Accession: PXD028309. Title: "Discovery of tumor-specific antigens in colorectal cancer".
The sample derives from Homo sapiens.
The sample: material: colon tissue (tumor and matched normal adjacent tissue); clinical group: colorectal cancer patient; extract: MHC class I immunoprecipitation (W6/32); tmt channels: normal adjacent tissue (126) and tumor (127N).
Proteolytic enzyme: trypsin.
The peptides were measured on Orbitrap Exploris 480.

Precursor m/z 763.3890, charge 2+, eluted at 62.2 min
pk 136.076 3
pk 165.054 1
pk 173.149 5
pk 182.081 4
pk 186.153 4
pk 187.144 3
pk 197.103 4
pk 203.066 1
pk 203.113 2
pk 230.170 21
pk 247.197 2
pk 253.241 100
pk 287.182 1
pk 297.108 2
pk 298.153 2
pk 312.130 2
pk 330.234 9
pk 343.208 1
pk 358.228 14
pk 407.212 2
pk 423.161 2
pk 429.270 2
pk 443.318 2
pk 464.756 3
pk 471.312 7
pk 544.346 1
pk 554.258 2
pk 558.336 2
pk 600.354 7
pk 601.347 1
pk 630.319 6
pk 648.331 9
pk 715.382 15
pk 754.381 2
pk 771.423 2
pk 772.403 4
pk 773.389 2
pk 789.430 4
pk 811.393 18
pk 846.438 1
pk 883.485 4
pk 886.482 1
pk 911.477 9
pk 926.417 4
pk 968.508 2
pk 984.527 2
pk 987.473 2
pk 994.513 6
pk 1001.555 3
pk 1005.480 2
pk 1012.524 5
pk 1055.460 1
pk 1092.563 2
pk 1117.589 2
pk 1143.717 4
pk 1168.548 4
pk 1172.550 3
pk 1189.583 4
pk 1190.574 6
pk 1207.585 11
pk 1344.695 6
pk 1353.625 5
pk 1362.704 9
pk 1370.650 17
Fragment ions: 136.076 imm. Y, 182.081 y_1, 230.170 intact tag, 297.108 y_2, 330.234 a_1, 358.228 b_1, 443.318 a_2, 464.756 b_6++, 471.312 b_2, 600.354 b_3, 715.382 b_4, 772.403 b_5, 811.393 y_7, 911.477 b_6-NH3, 926.417 y_8, 1012.524 b_7-NH3, 1055.460 y_9, 1168.548 y_10, 1344.695 b_10
Possible identities:
  [TMT6plex]-QLEDGRTLSDY | 99%
Modifications: a TMT 6/10/11-plex tag on the N-terminus
Error: +0.8 ppm
Bond coverage: 8 of 10
Observed mass: 1524.763 Da
Residues the ladder does not order: T7-S9